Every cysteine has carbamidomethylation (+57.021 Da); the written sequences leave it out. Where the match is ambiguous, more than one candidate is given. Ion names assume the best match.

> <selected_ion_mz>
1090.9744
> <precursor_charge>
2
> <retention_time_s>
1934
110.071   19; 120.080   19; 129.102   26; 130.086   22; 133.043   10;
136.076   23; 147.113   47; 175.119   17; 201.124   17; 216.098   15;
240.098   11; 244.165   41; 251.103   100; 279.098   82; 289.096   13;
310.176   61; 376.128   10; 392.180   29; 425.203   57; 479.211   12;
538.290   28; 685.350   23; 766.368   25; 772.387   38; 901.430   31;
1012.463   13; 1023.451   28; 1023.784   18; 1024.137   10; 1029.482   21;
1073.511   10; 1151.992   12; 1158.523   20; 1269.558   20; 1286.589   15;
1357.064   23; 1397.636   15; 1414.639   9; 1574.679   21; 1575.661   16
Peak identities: 251.10: a(2)+; 279.10: b(2)+; 310.18: y(2)+; 425.20: y(3)+; 147.11: y(1)+; 772.39: y(6)+; 901.43: y(7)+; 392.18: b(3)+; 538.29: y(4)+; 129.10: y(1)-H2O+; 136.08: imm. Y; 685.35: y(5)+; 130.09: y(1)-NH3+; 1029.48: y(8)+; 1574.68: y(12)+; 1158.52: y(9)+; 1269.56: y(10)-NH3+; 120.08: imm. F; 201.12: int(LS); 216.10: int(SQ); 1286.59: y(10)+; 1012.46: y(8)-NH3+; 289.10: int(QC); 479.21: b(4)+; 376.13: int(SQC); 133.04: imm. C(cam); 1414.64: y(11)+
Peptide call: DYLSQCQQEQESFIDYK
How sure: near certain, 99%
Mods: only the fixed ones; Molecular formula: C94H137N23O35S; Calculated monoisotopic mass: 2179.9368 Da; Error: -1.2 ppm; Protein: Cell cycle progression protein 1 (CCPG1, Q9ULG6); Observed mass: 2179.934 Da

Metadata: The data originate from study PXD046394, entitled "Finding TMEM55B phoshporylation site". The origin of the sample is Homo sapiens. Recorded for this sample: strain: U2OS; material: cells; genotype: TMEM55B wild type-GFP expression (adenovirus); extract: GFP pull-down, gel band, chymotrypsin digest. Data were collected with HCD fragmentation on Orbitrap Fusion Lumos.